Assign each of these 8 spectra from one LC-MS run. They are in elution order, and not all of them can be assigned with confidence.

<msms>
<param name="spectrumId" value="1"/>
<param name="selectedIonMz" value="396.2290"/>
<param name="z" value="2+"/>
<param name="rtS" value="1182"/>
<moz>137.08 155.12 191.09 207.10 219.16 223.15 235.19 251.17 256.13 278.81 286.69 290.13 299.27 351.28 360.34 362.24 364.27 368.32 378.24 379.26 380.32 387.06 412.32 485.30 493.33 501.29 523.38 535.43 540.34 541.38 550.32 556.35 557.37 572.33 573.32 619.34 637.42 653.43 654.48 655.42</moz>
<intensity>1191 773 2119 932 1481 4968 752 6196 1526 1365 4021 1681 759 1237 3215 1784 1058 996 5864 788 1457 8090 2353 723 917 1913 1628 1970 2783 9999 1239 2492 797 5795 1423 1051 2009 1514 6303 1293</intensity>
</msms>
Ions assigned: 155.12 is y1 | 223.15 is a2 | 251.17 is b2 | 299.27 is y3 | 362.24 is b3-H2O | 380.32 is b3 | 387.06 is parent-H2O^2+ | 412.32 is y4 | 493.33 is b4 | 523.38 is y5-H2O | 541.38 is y5 | 550.32 is b5 | 619.34 is b6-H2O | 637.42 is b6 | 654.48 is y6 | 655.42 is y6 M+1
Sequence: HIEIGSK[Label:13C(6)15N(2)] [0.99]
Theoretical neutral mass: 790.4429 Da; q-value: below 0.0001; Neutral mass: 790.443 Da; Residues the ladder does not order: none

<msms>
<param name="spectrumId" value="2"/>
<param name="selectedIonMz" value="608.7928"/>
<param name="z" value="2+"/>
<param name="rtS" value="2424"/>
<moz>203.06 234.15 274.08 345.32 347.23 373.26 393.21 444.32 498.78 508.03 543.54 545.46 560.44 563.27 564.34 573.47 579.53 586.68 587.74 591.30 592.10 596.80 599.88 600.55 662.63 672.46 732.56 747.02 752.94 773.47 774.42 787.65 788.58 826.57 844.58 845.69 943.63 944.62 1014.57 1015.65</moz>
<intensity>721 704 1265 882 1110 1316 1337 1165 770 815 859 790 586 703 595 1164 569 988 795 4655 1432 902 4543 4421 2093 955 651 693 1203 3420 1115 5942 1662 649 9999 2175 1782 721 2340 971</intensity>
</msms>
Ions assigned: 203.06 is b2 | 274.08 is b3 | 345.32 is a4 | 373.26 is b4 | 444.32 is b5 | 498.78 is y9-H2O^2+ | 508.03 is y9^2+ | 543.54 is y4 | 545.46 is b6 | 573.47 is y10^2+ | 599.88 is parent-H2O^2+ | 672.46 is y5 | 773.47 is y6 | 774.42 is y6 M+1 | 826.57 is y7-H2O | 844.58 is y7 | 845.69 is y7 M+1 | 943.63 is y8 | 944.62 is y8 M+1 | 1014.57 is y9 | 1015.65 is y9 M+1
Sequence: AMAVATEQEMK[Label:13C(6)15N(2)] [0.99]
Theoretical neutral mass: 1215.5719 Da; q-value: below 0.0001; Neutral mass: 1215.571 Da; Residues the ladder does not order: Q8-K11

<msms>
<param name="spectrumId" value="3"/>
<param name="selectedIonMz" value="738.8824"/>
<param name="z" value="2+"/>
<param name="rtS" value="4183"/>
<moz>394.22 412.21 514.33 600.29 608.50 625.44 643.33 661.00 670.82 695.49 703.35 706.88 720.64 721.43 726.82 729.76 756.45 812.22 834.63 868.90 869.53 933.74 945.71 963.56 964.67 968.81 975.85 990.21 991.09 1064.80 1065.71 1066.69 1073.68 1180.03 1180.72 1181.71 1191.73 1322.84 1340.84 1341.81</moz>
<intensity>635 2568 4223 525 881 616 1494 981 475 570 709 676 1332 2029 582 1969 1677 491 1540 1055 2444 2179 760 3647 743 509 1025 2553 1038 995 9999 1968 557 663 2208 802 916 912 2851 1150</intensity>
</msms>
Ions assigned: 394.22 is b3-H2O | 412.21 is b3 | 514.33 is y4 | 608.50 is b5 | 625.44 is y5-H2O | 643.33 is y5 | 670.82 is y11^2+ | 703.35 is b6-H2O | 721.43 is b6 | 729.76 is parent-H2O^2+ | 756.45 is y6 | 834.63 is b7 | 869.53 is y7 | 945.71 is b8-H2O | 963.56 is b8 | 964.67 is b8 M+1 | 968.81 is y8 | 1065.71 is y9 | 1066.69 is y9 M+1 | 1180.72 is y10 | 1181.71 is y10 M+1 | 1191.73 is b10 | 1322.84 is b11 | 1340.84 is y11 | 1341.81 is y11 M+1
Sequence: K[Label:13C(6)15N(2)]C[Carbamidomethyl]DPVILEPMMK[Label:13C(6)15N(2)] [0.99]
Theoretical neutral mass: 1475.7521 Da; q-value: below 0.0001; Neutral mass: 1475.750 Da; Residues the ladder does not order: P9-M10

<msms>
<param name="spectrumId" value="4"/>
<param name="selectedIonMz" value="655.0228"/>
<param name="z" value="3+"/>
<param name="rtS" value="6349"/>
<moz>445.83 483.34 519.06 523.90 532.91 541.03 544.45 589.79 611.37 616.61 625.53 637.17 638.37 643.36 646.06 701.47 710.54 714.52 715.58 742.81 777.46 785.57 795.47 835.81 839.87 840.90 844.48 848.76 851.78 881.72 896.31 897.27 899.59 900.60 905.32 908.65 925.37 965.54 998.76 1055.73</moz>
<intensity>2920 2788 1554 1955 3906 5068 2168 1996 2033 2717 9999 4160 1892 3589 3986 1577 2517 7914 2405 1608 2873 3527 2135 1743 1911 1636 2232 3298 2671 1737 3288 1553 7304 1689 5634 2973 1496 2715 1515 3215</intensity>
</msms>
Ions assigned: 445.83 is b9-H2O^2+ | 483.34 is b10^2+ | 523.90 is b11-H2O^2+ | 532.91 is b11^2+ | 544.45 is y4 | 589.79 is b12^2+ | 611.37 is b6 | 616.61 is b13-H2O^2+ | 625.53 is b13^2+ | 701.47 is b15-H2O^2+ | 710.54 is b15^2+ | 714.52 is y6 | 715.58 is y6 M+1 | 777.46 is b8-H2O | 785.57 is y7 | 795.47 is b8 | 848.76 is b17^2+ | 899.59 is y8 | 900.60 is y8 M+1 | 905.32 is b18^2+ | 908.65 is b9 | 965.54 is b10 | 998.76 is y9 | 1055.73 is y10
Sequence: AVHGMDPSIGVNAGLYLLK[Label:13C(6)15N(2)] [0.99]
Theoretical neutral mass: 1962.0488 Da; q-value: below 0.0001; Neutral mass: 1962.047 Da; Residues the ladder does not order: A1-D6, P7-S8, G14-L15, Y16-L17

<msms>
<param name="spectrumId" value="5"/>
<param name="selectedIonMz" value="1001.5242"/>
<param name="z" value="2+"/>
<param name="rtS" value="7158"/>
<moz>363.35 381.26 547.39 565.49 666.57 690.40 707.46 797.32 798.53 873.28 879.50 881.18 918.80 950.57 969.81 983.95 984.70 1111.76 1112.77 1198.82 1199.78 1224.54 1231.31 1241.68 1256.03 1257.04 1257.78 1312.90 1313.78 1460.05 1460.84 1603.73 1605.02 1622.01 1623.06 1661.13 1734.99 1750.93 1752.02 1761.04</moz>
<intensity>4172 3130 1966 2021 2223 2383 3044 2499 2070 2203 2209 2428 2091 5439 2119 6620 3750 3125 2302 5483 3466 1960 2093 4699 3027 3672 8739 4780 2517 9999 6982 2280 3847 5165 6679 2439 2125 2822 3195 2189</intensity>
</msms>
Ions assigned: 381.26 is y3 | 547.39 is y5-H2O or y10-H2O^2+ | 565.49 is y5 | 666.57 is y6 | 690.40 is b6 | 797.32 is y7 | 881.18 is y16^2+ | 1111.76 is y10 | 1112.77 is y10 M+1 | 1198.82 is y11 | 1199.78 is y11 M+1 | 1312.90 is y12 | 1313.78 is y12 M+1 | 1460.05 is y13 | 1622.01 is b15 | 1750.93 is b16 | 1752.02 is b16 M+1 | 1761.04 is y16
Sequence: IQTSIFNSISNMTAIEPK[Label:13C(6)15N(2)] [0.99]
Theoretical neutral mass: 2001.0332 Da; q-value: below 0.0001; Neutral mass: 2001.034 Da; Residues the ladder does not order: I1-Q2, T3-I5, I9-N11, A14-I15, P17-K18

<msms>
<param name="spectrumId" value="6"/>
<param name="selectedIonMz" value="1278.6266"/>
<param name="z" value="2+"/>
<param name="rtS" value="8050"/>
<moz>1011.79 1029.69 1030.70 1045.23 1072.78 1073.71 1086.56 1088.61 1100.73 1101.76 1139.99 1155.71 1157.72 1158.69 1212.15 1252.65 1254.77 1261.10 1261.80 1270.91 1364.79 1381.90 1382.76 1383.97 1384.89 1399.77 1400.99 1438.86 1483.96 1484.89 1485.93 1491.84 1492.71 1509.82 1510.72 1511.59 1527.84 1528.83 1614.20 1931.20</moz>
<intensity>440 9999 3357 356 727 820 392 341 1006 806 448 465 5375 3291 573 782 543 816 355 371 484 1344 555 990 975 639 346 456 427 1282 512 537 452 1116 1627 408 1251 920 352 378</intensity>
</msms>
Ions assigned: 1011.79 is y9-H2O | 1029.69 is y9 | 1030.70 is y9 M+1 | 1073.71 is y20-H2O^2+ | 1100.73 is y10 | 1101.76 is y10 M+1 | 1157.72 is y11 | 1158.69 is y11 M+1 | 1270.91 is y12 | 1383.97 is y13 | 1384.89 is y13 M+1 | 1399.77 is b12 | 1438.86 is b13-H2O | 1484.89 is y14 | 1485.93 is y14 M+1 | 1509.82 is b14-H2O | 1510.72 is b14-NH3 | 1511.59 is b14-NH3 M+1 | 1527.84 is b14 | 1528.83 is b14 M+1
Sequence: TQYSFSDDQTLLGAPSGFEITIR[Label:13C(6)15N(4)] [0.90]
Theoretical neutral mass: 2555.2419 Da; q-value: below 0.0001; Neutral mass: 2555.239 Da; Residues the ladder does not order: T1-Q9, P15-R23

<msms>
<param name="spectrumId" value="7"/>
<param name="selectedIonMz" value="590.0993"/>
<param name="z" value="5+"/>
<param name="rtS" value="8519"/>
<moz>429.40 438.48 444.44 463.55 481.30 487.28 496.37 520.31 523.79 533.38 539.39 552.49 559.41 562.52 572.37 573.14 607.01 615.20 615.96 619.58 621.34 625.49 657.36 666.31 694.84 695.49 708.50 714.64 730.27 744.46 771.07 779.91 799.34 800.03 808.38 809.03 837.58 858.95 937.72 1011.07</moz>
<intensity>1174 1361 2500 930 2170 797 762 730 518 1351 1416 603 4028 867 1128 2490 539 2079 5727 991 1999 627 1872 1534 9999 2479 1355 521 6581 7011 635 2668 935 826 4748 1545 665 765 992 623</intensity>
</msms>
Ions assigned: 539.39 is y14^3+ | 559.41 is b9^2+ | 573.14 is y15^3+ | 615.96 is b10^2+ | 621.34 is y11^2+ | 666.31 is b11^2+ | 694.84 is y12^2+ | 708.50 is y6 | 730.27 is b12^2+ | 744.46 is y13^2+ | 771.07 is b13-H2O^2+ | 779.91 is b13^2+ | 799.34 is b7-NH3 or y14-H2O^2+ | 808.38 is y14^2+ | 837.58 is y7 | 858.95 is y15^2+ | 937.72 is b16-H2O^2+ | 1011.07 is b17-H2O^2+
Sequence: VK[Label:13C(6)15N(2)]R[Label:13C(6)15N(4)]EDAVWDLTQVFADFAEGDFHPK[Label:13C(6)15N(2)] [0.90]
Theoretical neutral mass: 2945.4558 Da; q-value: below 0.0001; Neutral mass: 2945.460 Da; Residues the ladder does not order: V1-D9, A15-A18, G20-K25

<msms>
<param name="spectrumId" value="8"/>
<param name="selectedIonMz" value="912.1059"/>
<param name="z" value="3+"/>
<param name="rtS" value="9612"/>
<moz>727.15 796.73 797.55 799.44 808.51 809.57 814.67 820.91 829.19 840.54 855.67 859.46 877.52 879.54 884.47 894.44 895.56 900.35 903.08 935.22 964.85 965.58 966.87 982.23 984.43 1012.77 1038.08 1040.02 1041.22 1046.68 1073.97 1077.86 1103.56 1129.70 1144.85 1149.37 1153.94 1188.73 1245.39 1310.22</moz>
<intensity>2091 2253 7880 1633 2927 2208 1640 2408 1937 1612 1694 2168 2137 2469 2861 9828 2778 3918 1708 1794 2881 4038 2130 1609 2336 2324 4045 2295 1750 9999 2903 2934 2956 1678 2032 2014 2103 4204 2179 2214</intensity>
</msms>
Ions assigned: 840.54 is y8 | 859.46 is b8-H2O | 877.52 is b8 | 964.85 is y19^2+ | 1040.02 is b20^2+ | 1046.68 is y20^2+ | 1153.94 is y22^2+ | 1310.22 is y25^2+
Sequence: DAEITIYADGSDESDAIQAISDVLSK[Label:13C(6)15N(2)] [0.60]
Neutral mass: 2733.296 Da

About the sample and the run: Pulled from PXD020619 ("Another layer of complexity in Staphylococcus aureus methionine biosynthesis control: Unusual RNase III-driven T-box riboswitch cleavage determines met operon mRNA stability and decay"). The sample was obtained from Staphylococcus aureus subsp. aureus str. Newman. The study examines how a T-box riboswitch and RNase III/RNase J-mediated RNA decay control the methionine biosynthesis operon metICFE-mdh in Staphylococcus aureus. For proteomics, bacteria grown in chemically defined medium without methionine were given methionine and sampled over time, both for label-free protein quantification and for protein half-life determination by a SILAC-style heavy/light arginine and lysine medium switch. Protein cleavage by trypsin. Fragmentation method: CID. MS2 resolution: low (0.5 m/z tolerance).